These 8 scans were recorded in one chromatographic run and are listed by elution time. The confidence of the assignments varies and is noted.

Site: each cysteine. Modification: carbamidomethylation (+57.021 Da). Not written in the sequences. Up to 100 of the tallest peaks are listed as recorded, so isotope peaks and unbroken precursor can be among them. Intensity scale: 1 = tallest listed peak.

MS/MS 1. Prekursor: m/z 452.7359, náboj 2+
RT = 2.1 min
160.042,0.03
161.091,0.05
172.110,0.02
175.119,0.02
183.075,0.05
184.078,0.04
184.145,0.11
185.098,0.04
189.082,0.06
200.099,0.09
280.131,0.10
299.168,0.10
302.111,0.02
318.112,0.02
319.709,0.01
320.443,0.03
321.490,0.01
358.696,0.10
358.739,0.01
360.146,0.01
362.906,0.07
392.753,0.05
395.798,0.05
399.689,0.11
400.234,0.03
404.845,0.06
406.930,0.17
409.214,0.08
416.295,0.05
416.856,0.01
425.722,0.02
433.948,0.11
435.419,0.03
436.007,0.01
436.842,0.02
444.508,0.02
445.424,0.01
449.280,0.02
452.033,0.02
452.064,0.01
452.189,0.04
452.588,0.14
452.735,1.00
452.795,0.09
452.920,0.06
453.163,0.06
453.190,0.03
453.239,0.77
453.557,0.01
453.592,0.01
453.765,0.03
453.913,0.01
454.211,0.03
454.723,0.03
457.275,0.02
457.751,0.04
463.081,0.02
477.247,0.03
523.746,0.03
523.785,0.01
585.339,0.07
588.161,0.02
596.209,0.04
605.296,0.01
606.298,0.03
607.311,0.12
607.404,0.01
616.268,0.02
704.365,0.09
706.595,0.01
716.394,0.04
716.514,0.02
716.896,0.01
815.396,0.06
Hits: none found
Observed mass: 903.457 Da

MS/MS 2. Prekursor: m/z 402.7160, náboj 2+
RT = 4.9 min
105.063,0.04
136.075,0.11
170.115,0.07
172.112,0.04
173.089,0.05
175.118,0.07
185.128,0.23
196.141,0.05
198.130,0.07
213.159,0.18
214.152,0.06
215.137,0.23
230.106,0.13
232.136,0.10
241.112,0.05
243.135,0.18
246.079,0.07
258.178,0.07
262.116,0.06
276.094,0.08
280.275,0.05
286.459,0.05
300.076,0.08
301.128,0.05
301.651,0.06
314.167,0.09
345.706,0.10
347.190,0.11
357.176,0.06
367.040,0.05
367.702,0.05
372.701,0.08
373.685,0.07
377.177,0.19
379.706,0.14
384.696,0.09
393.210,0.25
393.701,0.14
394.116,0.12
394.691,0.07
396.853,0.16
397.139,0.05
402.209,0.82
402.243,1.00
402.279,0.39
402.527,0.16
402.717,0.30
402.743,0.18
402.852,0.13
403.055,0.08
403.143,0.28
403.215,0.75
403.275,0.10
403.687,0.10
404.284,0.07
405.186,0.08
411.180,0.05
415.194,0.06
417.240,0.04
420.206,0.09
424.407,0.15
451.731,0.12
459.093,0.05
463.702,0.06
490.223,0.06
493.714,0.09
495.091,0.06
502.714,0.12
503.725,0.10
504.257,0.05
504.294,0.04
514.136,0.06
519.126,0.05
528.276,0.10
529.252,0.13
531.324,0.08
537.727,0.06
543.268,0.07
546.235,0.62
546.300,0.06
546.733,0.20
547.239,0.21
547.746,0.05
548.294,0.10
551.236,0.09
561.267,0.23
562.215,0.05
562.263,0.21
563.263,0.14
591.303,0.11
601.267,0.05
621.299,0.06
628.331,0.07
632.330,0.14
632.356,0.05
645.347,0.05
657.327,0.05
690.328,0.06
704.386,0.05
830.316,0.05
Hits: not identified
Observed mass: 803.417 Da

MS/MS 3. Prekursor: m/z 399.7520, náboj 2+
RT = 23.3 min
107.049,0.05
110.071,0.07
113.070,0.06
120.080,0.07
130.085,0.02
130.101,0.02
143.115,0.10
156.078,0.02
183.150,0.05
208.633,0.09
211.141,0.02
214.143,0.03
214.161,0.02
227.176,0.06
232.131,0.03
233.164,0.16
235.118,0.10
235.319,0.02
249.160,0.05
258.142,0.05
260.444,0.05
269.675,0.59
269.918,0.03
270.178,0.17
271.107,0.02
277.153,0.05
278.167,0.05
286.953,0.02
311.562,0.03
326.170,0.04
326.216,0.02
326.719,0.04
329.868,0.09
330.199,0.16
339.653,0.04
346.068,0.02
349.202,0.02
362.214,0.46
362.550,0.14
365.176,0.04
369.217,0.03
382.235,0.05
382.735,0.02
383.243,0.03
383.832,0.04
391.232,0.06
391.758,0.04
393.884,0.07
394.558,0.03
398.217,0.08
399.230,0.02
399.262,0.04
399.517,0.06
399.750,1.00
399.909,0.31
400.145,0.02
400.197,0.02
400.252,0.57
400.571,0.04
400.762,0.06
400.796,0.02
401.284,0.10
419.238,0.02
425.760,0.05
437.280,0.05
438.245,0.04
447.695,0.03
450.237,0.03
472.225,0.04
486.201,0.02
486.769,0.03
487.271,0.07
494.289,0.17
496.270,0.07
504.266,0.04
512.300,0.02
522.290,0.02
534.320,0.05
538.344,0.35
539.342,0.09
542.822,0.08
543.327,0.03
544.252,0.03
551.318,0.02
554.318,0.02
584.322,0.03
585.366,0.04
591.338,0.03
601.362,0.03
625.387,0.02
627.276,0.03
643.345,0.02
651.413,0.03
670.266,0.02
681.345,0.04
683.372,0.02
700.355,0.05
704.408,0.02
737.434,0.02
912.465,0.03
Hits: none found
Observed mass: 797.489 Da

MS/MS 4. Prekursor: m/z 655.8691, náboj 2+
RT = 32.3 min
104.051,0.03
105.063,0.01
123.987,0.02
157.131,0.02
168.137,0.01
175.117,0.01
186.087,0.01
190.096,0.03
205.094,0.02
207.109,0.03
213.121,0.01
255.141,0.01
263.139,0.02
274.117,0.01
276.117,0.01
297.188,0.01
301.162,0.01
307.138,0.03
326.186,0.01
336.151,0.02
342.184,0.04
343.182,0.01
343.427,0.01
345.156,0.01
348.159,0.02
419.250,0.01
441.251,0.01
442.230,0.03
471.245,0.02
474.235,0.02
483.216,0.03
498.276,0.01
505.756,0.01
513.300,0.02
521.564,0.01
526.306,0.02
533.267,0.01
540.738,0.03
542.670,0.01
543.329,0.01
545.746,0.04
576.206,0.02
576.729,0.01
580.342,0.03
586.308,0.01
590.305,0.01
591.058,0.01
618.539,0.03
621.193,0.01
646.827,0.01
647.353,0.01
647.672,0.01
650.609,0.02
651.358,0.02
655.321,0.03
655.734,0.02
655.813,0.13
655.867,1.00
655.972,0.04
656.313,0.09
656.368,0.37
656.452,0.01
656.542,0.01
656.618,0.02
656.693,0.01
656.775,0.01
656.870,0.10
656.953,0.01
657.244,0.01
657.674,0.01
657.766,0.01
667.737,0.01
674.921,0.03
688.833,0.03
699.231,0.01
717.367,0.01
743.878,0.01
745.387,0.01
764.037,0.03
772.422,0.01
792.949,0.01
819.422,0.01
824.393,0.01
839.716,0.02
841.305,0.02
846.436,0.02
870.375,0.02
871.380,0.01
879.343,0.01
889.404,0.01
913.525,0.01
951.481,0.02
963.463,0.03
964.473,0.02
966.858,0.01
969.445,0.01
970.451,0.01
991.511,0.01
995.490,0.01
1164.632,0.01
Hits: unassigned
Observed mass: 1309.724 Da

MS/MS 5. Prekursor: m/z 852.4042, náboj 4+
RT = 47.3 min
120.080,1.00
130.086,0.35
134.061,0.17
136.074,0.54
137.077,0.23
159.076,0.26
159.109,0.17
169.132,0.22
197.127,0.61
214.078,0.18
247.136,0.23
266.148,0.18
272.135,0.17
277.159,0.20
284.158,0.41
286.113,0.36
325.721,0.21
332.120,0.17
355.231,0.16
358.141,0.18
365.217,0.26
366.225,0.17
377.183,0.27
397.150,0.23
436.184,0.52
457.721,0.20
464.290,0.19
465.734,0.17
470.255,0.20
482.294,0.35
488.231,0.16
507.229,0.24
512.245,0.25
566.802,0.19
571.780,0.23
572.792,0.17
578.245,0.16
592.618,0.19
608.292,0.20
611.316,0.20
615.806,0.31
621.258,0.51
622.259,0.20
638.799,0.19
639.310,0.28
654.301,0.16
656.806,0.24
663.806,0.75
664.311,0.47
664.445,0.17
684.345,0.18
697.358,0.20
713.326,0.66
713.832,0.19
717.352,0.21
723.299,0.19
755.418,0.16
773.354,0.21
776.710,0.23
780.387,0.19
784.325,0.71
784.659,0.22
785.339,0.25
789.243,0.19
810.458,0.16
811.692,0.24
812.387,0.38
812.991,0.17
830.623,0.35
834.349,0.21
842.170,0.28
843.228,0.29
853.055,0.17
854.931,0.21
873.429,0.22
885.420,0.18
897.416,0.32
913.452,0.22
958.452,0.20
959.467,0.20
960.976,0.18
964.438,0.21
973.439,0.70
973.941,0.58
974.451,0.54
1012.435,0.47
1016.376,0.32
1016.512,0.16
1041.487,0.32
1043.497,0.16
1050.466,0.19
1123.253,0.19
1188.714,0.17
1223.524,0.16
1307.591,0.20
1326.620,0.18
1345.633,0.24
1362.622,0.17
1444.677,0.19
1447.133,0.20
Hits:
- DAFEHIVTQFSSVPVSVVSDSYDIYNACEK (confidence 90%)
Modified residues: only the fixed ones
Error: +4.9 ppm
Share of listed intensity explained: 39%
Protein match: Nicotinamide phosphoribosyltransferase (NAMPT, P43490)
Observed mass: 3405.588 Da
Peak identities:
- 436.184: y3
- 507.229: y4
- 621.258: y5
- 784.325: y6
- 897.416: y7
- 1012.435: y8
- 973.439: y17++
- 713.326: b6
- 812.387: b7
- 913.452: b8
- 1041.487: b9
- 1362.622: b12
- 130.086: y1-NH3
- 964.438: y17-H2O++
- 512.245: b9-H2O++
- 1444.677: b13-NH3
- 159.076: a2
- 266.148: int(SVP-H2O)
- 284.158: int(SVP)
- 377.183: int(TQF)
- 482.294: int(PVSVV)
- 120.080: imm(F)
- 136.074: imm(Y)
- 622.259: y5 isotope
- 973.941: y17++ isotope
- 974.451: y17++ 2nd isotope

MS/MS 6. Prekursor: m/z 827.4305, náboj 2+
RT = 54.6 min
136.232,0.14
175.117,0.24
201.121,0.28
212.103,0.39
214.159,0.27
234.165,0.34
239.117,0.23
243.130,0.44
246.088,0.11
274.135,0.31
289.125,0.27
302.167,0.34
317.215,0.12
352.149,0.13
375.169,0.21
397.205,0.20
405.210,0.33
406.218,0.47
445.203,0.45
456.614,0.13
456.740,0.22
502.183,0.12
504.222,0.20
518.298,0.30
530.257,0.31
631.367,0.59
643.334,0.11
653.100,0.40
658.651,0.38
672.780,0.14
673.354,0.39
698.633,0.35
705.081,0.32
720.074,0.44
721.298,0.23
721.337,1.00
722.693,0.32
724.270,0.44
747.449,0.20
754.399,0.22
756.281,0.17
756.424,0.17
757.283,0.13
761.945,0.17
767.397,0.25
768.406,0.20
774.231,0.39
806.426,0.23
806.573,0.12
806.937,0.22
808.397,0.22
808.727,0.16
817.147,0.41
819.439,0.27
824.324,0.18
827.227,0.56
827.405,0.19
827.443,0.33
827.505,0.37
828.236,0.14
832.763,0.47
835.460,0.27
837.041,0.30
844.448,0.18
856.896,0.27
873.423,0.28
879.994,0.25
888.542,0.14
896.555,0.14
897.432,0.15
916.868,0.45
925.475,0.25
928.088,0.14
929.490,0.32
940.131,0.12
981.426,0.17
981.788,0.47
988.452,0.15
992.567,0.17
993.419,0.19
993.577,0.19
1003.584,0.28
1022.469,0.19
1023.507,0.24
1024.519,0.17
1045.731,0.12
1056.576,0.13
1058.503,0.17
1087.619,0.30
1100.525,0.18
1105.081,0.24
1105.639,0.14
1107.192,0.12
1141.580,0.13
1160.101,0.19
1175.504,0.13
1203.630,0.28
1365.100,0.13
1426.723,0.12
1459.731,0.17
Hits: no reliable match
Observed mass: 1652.846 Da

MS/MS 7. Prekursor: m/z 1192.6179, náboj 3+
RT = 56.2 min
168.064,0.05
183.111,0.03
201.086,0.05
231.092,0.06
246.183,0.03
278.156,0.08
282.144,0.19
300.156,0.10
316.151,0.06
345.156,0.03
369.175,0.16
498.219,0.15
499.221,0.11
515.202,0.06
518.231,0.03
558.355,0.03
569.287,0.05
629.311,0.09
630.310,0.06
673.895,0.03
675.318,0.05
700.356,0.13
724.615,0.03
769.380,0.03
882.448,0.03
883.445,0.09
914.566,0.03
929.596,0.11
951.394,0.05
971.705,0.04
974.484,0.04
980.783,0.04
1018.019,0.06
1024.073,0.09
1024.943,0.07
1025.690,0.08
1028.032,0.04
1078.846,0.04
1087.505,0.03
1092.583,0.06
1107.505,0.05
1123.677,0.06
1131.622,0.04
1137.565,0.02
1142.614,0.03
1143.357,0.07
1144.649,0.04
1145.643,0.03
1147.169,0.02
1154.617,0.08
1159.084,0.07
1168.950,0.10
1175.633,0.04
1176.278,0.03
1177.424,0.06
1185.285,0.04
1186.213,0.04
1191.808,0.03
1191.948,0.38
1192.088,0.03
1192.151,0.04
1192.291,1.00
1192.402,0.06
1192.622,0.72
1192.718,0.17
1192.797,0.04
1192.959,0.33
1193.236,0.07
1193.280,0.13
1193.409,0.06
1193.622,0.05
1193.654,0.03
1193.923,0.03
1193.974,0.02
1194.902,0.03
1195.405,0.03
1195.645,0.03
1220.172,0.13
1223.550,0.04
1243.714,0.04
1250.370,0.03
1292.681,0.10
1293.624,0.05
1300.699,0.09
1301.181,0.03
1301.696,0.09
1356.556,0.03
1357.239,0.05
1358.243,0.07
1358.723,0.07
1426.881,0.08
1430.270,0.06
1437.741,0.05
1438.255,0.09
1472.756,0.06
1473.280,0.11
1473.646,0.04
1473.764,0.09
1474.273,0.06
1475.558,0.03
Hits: no reliable match
Observed mass: 3574.832 Da

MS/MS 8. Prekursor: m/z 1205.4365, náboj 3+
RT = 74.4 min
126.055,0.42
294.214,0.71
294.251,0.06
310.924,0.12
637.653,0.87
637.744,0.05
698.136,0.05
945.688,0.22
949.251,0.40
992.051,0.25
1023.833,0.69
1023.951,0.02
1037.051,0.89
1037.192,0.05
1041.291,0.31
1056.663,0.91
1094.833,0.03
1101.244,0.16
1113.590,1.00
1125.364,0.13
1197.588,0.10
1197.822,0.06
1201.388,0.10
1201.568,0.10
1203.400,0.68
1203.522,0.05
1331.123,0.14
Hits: none found
Observed mass: 3613.288 Da

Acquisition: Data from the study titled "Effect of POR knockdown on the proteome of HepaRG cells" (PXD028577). The sample was prepared from Homo sapiens. Proteomic effects of CRISPR/Cas9-mediated POR knockdown in the human hepatic cell line HepaRG were studied. Two independent POR knockdown lines were compared with a vector control line using label-free LC-MS/MS, with three biological replicates each. The digest was prepared with trypsin. MS instrument: 6550 iFunnel Q-TOF LC/MS.